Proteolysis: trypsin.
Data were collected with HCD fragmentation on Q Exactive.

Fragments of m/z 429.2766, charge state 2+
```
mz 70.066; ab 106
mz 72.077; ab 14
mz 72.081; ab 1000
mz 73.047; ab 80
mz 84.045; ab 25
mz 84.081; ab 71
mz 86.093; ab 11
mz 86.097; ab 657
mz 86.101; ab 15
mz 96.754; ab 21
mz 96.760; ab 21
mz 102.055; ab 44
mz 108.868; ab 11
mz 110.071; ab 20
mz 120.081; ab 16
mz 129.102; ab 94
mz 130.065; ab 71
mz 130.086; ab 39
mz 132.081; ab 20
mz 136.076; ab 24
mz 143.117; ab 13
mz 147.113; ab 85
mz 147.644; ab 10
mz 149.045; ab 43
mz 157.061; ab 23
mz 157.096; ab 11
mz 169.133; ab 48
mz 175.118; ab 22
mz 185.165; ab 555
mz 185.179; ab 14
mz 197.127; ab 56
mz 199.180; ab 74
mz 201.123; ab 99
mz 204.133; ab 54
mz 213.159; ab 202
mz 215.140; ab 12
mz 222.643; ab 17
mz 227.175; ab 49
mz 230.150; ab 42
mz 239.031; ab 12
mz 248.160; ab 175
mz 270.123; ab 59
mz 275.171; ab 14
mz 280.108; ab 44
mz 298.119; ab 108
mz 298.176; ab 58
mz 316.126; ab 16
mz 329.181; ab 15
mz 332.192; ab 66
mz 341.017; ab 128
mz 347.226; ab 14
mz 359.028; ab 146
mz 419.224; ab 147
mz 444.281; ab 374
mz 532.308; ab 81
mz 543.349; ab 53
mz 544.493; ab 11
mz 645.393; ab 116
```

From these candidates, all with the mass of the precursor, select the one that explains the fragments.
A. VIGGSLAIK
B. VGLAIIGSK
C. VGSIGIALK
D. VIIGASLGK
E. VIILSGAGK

Result: E, VIILSGAGK. Compare the matched b and y ions: 3 for A, 2 for B, 2 for C, 5 for D and 8 for E.

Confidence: very high, 99%
Interpreted peaks: imm(V) (72.081), imm(K-NH3) (84.081), imm(L/I) (86.097), y(1)-H2O+ (129.102), y(1)-NH3+ (130.086), y(1)+ (147.113), a(2)+ (185.165), internal-II-CO (199.180), internal-LS (201.123), y(2)+ (204.133), b(2)+ (213.159), internal-II (227.175), y(3)+ (275.171), internal-LSGA (329.181), y(4)+ (332.192), y(5)+ (419.224), y(6)+ (532.308), y(7)+ (645.393)